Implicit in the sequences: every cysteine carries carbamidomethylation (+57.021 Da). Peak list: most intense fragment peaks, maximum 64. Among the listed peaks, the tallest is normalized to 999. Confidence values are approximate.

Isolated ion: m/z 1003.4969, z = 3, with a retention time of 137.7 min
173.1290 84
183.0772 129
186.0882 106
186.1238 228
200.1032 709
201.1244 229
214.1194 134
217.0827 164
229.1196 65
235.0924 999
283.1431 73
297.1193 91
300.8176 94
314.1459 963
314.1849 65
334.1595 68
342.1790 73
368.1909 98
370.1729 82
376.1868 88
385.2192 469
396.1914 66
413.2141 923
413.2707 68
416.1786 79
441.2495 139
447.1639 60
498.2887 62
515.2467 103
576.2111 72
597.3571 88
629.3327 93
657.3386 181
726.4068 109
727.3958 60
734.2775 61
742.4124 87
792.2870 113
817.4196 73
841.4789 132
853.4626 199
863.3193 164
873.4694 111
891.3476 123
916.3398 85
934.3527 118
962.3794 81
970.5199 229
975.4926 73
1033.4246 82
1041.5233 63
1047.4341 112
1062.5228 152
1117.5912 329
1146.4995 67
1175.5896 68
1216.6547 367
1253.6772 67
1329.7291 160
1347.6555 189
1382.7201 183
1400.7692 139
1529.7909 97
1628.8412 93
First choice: AQNVPFPVSTLVEFVIAATDCTGQEVTD
How sure: probable
PTMs: only the fixed ones
Chemical formula: C132H206N32O46S
Precursor error: +6.8 ppm
Species: Rattus norvegicus
Precursor neutral mass: 3007.469 Da
Residues whose order the peaks leave open: A1-Q2, P5-F6, P7-V8, S9-T10, L11-V12, I16-E25, T27-D28
Ions assigned: y2 at 235.0924, b3 at 314.1459, b4 at 413.2141, b2 at 200.1032, a4 at 385.2192, VT internal at 201.1244, NV-CO internal at 186.1238, b8 at 853.4626, b13 at 1382.7201, b6 at 657.3386, y2-H2O at 217.0827, VPFP internal at 441.2495, NV internal at 214.1194, b2-NH3 at 183.0772, y8-H2O at 891.3476, GQ internal at 186.0882, b14 at 1529.7909, b15 at 1628.8412, b3-NH3 at 297.1193, VEF internal at 376.1868, PVSTLV internal at 597.3571, VT-CO internal at 173.1290, TGQE internal at 416.1786, QNV internal at 342.1790, y3 at 334.1595, b12 at 1253.6772, b4-NH3 at 396.1914, VE internal at 229.1196, b10 at 1041.5233, PVSTL internal at 498.2887, CTGQ internal at 447.1639

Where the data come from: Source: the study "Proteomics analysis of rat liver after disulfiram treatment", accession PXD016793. Sample species: Rattus norvegicus. Conditions of this sample: strain: Sprague-Dawley; material: liver; treatment: disulfiram; dose: 100 mg/kg body weight; medium: standard diet; time: 12 weeks. Digestion enzyme: trypsin. The mass spectrometer used was Q Exactive, with HCD as the fragmentation method.